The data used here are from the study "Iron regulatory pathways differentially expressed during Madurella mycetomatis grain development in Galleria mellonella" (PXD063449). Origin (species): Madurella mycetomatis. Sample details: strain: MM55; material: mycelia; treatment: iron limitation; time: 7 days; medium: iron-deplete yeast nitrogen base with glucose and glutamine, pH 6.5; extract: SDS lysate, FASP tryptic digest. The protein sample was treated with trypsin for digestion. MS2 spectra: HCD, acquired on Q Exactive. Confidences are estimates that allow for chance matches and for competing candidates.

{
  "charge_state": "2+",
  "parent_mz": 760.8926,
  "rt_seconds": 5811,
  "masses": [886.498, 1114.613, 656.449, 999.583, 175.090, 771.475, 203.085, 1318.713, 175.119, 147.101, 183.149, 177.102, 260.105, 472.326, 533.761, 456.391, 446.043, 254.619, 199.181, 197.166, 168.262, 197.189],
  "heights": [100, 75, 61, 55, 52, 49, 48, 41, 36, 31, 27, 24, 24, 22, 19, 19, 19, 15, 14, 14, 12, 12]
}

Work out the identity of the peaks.
175.119: y(1)+ +R, 472.326: y(4)+ +ALL, 656.449: y(6)+ +AI, 771.475: y(7)+ +D, 886.498: y(8)+ +D, 999.583: y(9)+ +I, 1114.613: y(10)+ +D, 1318.713: y(12)+ +GF, 203.085: b(2)+ +AM, 260.105: b(3)+ +G, 175.090: a(2)+

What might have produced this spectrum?
AMGFDIDDAIALLR (confidence 99%)

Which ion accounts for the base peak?
m/z 886.498 is labelled y(8)+, which refers to the last 8 residues (DDAIALLR), charge 1+.

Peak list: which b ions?
b2 and b3.